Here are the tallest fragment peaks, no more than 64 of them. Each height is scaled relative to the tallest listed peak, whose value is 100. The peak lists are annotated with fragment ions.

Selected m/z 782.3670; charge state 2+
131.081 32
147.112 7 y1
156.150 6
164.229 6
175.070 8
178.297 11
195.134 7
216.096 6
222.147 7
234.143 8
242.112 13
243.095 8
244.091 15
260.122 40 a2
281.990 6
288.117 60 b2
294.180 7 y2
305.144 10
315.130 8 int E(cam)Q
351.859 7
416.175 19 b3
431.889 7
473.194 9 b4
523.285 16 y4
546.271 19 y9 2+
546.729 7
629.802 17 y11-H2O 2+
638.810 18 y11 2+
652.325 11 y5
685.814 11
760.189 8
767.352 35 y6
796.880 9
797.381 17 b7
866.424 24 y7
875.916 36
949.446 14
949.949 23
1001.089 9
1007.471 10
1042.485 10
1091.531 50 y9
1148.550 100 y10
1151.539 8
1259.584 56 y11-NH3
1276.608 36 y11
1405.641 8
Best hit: TE(cam)QGPQVDETQFK
How sure: 0.40
Other possibilities: (cam)-TEQGPQVDETQFK [0.35]
These differ only in where the modification sits.

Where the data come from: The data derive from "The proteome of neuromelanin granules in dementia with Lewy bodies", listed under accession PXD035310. The sample derives from Homo sapiens. Proteolysis: trypsin. Instrument: Orbitrap Fusion Lumos (fragmentation by HCD).